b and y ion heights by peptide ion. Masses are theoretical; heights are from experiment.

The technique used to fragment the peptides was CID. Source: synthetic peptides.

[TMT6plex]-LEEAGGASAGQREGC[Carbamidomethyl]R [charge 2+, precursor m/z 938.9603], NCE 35
343.254(24%) <b1> / 392.171(44%) <y3> / 472.297(64%) <b2> / 521.214(22%) <y4> / 574.765(4%) <y11++> / 601.339(100%) <b3>
603.276(7%) <y12++> / 638.794(56%) <y13++> / 672.377(42%) <b4> / 677.315(4%) <y5> / 678.857(11%) <b12++> / 703.315(69%) <y14++>
729.398(40%) <b5> / 743.378(18%) <b13++> / 767.837(9%) <y15++> / 771.889(16%) <b14++> / 786.419(31%) <b6> / 805.373(7%) <y6>
851.904(73%) <b15++> / 857.457(40%) <b7> / 862.395(36%) <y7> / 944.489(16%) <b8> / 1015.526(22%) <b9> / 1020.464(9%) <y9>
1072.547(16%) <b10> / 1091.501(7%) <y10> / 1148.523(7%) <y11> / 1200.606(18%) <b11> / 1205.544(11%) <y12> / 1276.581(44%) <y13>
1356.707(22%) <b12> / 1405.624(13%) <y14> / 1485.750(44%) <b13> / 1534.666(4%) <y15> / 1542.771(4%) <b14> / 1702.802(16%) <b15>

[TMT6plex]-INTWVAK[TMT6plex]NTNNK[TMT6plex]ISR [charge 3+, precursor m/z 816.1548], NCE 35
262.151(2%) <y2> / 343.254(14%) <b1> / 375.235(2%) <y3> / 423.772(2%) <y5++> / 457.297(8%) <b2> / 531.317(3%) <y7++>
558.345(11%) <b3> / 588.338(3%) <y8++> / 636.397(16%) <b7++> / 693.419(9%) <b8++> / 732.493(5%) <y4> / 744.424(24%) <b4>
766.967(17%) <y9++> / 800.964(9%) <b10++> / 802.486(18%) <y10++> / 843.493(19%) <b5> / 846.536(4%) <y5> / 852.020(17%) <y11++>
857.986(3%) <b11++> / 914.530(12%) <b6> / 945.060(28%) <y12++> / 960.579(8%) <y6> / 995.584(24%) <y13++> / 1036.615(11%) <b12++>
1052.605(100%) <y14++> / 1061.626(9%) <y7> / 1093.157(10%) <b13++> / 1136.673(85%) <b14++> / 1175.669(12%) <y8> / 1271.788(2%) <b7>
1385.831(2%) <b8> / 1532.927(3%) <y9> / 1600.921(1%) <b10> / 1603.964(3%) <y10> / 1703.033(2%) <y11> / 1714.964(1%) <b11>

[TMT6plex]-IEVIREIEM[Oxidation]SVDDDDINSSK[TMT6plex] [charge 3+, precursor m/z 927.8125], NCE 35
343.254(2%) <b1> / 376.276(5%) <y1> / 420.779(1%) <b5++> / 463.308(4%) <y2> / 472.297(3%) <b2> / 485.300(2%) <b6++>
541.842(1%) <b7++> / 550.340(6%) <y3> / 571.365(3%) <b3> / 606.363(4%) <b8++> / 619.291(1%) <y9++> / 664.383(12%) <y4>
668.825(1%) <y10++> / 679.881(2%) <b9++> / 684.449(3%) <b4> / 723.397(3%) <b10++> / 772.931(2%) <b11++> / 777.467(15%) <y5>
785.859(1%) <y12++> / 830.445(10%) <b12++> / 840.550(2%) <b5> / 850.380(2%) <y13++> / 887.958(9%) <b13++> / 892.494(15%) <y6>
906.922(100%) <y14++> / 945.472(8%) <b14++> / 969.593(2%) <b6> / 971.443(9%) <y15++> / 1002.985(19%) <b15++> / 1007.521(11%) <y7>
1049.494(1%) <y16++> / 1059.527(7%) <b16++> / 1082.677(3%) <b7> / 1106.036(2%) <y17++> / 1116.549(3%) <b17++> / 1122.548(10%) <y8>
1155.570(3%) <y18++> / 1160.065(1%) <b18++> / 1203.581(3%) <b19++> / 1211.720(3%) <b8> / 1220.092(2%) <y19++> / 1237.575(6%) <y9>
1423.675(1%) <y11> / 1699.753(1%) <y13>

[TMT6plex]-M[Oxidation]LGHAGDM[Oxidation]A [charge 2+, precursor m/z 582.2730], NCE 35
237.090(8%) <y2> / 378.207(8%) <b5++> / 409.139(8%) <y4> / 464.231(46%) <b7++> / 480.176(38%) <y5> / 537.749(100%) <b8++>
547.311(23%) <b3> / 684.370(46%) <b4> / 755.407(31%) <b5> / 927.456(23%) <b7>

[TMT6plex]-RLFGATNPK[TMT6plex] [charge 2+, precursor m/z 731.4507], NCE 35
344.713(5%) <y4++> / 376.276(73%) <y1> / 380.232(1%) <y5++> / 386.271(24%) <b1> / 387.745(1%) <b5++> / 408.742(2%) <y6++>
438.269(2%) <b6++> / 473.328(100%) <y2> / 482.277(9%) <y7++> / 495.290(6%) <b7++> / 499.355(5%) <b2> / 538.819(4%) <y8++>
543.817(10%) <b8++> / 587.371(32%) <y3> / 646.424(38%) <b3> / 688.419(61%) <y4> / 703.445(66%) <b4> / 759.456(16%) <y5>
774.482(7%) <b5> / 816.478(22%) <y6> / 875.530(11%) <b6> / 963.546(17%) <y7> / 989.573(66%) <b7> / 1076.630(32%) <y8>
1086.626(20%) <b8>

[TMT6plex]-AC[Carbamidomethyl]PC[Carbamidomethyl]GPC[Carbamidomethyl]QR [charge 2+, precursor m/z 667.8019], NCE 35
301.207(37%) <b1> / 303.178(5%) <y2> / 309.145(3%) <y5++> / 437.687(7%) <y7++> / 461.238(87%) <b2> / 463.208(3%) <y3>
517.702(5%) <y8++> / 558.291(8%) <b3> / 560.261(15%) <y4> / 617.282(26%) <y5> / 718.321(39%) <b4> / 775.343(57%) <b5>
777.313(10%) <y6> / 872.396(3%) <b6> / 874.366(100%) <y7> / 1032.426(12%) <b7> / 1034.396(38%) <y8> / 1160.485(17%) <b8>

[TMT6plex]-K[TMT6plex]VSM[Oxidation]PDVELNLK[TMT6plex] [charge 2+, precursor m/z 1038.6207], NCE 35
376.276(27%) <y1> / 472.803(3%) <y6++> / 489.360(15%) <y2> / 587.428(76%) <b1> / 603.403(24%) <y3> / 686.497(36%) <b2>
716.487(43%) <y4> / 737.423(1%) <b9++> / 745.410(3%) <y11++> / 773.529(18%) <b3> / 845.529(14%) <y5> / 850.987(8%) <b11++>
920.564(27%) <b4> / 944.598(100%) <y6> / 1017.617(5%) <b5> / 1059.625(4%) <y7> / 1132.644(50%) <b6> / 1156.677(36%) <y8>
1303.713(5%) <y9> / 1360.755(20%) <b8> / 1390.745(15%) <y10> / 1473.839(7%) <b9> / 1489.813(23%) <y11> / 1587.882(12%) <b10>
1700.966(18%) <b11>

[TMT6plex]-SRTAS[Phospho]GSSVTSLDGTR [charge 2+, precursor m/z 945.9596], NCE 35
317.202(2%) <b1> / 333.188(100%) <y3> / 448.215(9%) <y4> / 473.303(9%) <b2> / 511.759(1%) <y10++> / 561.299(12%) <y5>
571.774(5%) <b9++> / 574.351(6%) <b3> / 622.298(2%) <b10++> / 645.388(11%) <b4> / 648.331(16%) <y6> / 659.288(3%) <y13++>
709.812(1%) <y14++> / 722.356(4%) <b12++> / 749.379(16%) <y7> / 779.869(4%) <b13++> / 787.862(8%) <y15++> / 808.380(4%) <b14++>
812.386(8%) <b5> / 848.447(21%) <y8> / 858.904(27%) <b15++> / 869.408(3%) <b6> / 935.479(7%) <y9> / 956.440(1%) <b7>
1022.511(4%) <y10> / 1043.472(2%) <b8> / 1079.533(53%) <y11> / 1142.540(5%) <b9> / 1243.588(6%) <b10> / 1246.531(7%) <y12>
1317.568(4%) <y13> / 1330.620(3%) <b11> / 1418.616(5%) <y14> / 1443.704(12%) <b12> / 1558.731(71%) <b13> / 1574.717(1%) <y15>
1716.800(8%) <b15>

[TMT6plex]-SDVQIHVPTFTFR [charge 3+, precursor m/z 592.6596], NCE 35
384.706(3%) <y6++> / 432.229(9%) <b2> / 434.240(2%) <y7++> / 455.253(89%) <b6++> / 502.769(4%) <y8++> / 504.787(52%) <b7++>
531.298(2%) <b3> / 559.311(1%) <y9++> / 570.303(2%) <y4> / 659.356(11%) <b4> / 671.351(1%) <y5> / 672.875(11%) <y11++>
768.404(100%) <y6> / 772.440(29%) <b5> / 801.430(1%) <b12++> / 867.472(13%) <y7> / 909.499(1%) <b6> / 1004.531(3%) <y8>
1008.568(1%) <b7>

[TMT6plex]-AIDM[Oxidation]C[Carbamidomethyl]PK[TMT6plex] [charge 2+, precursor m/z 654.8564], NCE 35
301.207(14%) <b1> / 376.276(12%) <y1> / 414.291(15%) <b2> / 448.214(2%) <y5++> / 473.328(28%) <y2> / 529.318(100%) <b3>
633.359(46%) <y3> / 676.354(6%) <b4> / 780.395(51%) <y4> / 836.384(9%) <b5> / 895.422(11%) <y5> / 933.437(1%) <b6>
1008.506(8%) <y6>

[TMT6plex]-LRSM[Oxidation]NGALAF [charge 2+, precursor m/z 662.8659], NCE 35
237.123(2%) <y2> / 343.254(2%) <b1> / 421.245(2%) <y4> / 424.237(1%) <b5++> / 452.747(2%) <b6++> / 488.266(19%) <b7++>
499.355(4%) <b2> / 544.808(62%) <b8++> / 580.326(100%) <b9++> / 733.423(1%) <b4> / 975.524(6%) <b7> / 982.477(1%) <y9>
1088.608(6%) <b8> / 1159.646(2%) <b9>

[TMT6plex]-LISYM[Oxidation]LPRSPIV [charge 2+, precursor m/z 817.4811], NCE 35
343.254(50%) <b1> / 456.338(25%) <b2> / 543.370(50%) <b3> / 610.357(25%) <b8++> / 668.409(75%) <y6> / 758.942(100%) <b11++>
781.493(25%) <y7> / 966.553(50%) <b6> / 1178.624(50%) <y10> / 1291.708(25%) <y11>